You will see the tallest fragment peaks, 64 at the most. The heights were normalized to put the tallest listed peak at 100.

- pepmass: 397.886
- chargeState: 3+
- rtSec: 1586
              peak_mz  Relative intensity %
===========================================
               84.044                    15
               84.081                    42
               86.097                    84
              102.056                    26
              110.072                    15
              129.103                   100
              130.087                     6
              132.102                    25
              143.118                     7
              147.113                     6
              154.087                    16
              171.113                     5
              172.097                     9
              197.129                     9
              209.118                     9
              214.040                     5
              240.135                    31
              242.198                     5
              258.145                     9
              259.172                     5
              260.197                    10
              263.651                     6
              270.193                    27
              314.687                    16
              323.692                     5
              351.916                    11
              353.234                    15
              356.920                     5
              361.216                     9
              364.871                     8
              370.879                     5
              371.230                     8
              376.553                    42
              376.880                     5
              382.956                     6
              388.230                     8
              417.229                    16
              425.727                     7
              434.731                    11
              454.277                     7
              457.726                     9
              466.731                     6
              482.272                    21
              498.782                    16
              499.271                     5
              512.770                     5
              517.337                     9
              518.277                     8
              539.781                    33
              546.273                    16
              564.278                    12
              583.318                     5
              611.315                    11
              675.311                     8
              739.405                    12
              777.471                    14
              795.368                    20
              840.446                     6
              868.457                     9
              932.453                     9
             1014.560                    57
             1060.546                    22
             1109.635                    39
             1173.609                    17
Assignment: RLM[Oxidation]EEKEKL
Assignment confidence: 0.99
Modifications: oxidation on M3
Calculated monoisotopic mass: 1190.6329 Da
Share of listed intensity explained: 45%
Cleavages seen: 7 of 8
Organism: Homo sapiens
Neutral mass: 1190.636 Da
Identified fragments: 132.102 is y1+; 260.197 is y2+; 517.337 is y4+; 259.172 is y4++; 323.692 is y5++; 518.277 is y8++; 270.193 is b2+; 417.229 is b3+; 209.118 is b3++; 546.273 is b4+; 675.311 is b5+; 932.453 is b7+; 466.731 is b7++; 1060.546 is b8+; 371.230 is y3-H2O+; 314.687 is y5-H2O++; 482.272 is b4-CH4SO+; 611.315 is b5-CH4SO+; 868.457 is b7-CH4SO+; 457.726 is b7-H2O++; 242.198 is a2+; 376.553 is prec-CH4SO+++; 84.044 is imm(E-H2O); 84.081 is imm(K-NH3); 86.097 is imm(L/I); 102.056 is imm(E)

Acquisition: Species sampled: Homo sapiens. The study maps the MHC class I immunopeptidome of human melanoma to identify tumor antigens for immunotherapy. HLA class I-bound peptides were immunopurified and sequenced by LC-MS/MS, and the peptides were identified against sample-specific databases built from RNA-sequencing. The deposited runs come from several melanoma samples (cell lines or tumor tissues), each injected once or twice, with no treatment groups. Conditions of this sample: extract: MHC class I immunoprecipitated peptides. Take into account that no protease digestion was applied to these peptides. Run on orbitrap.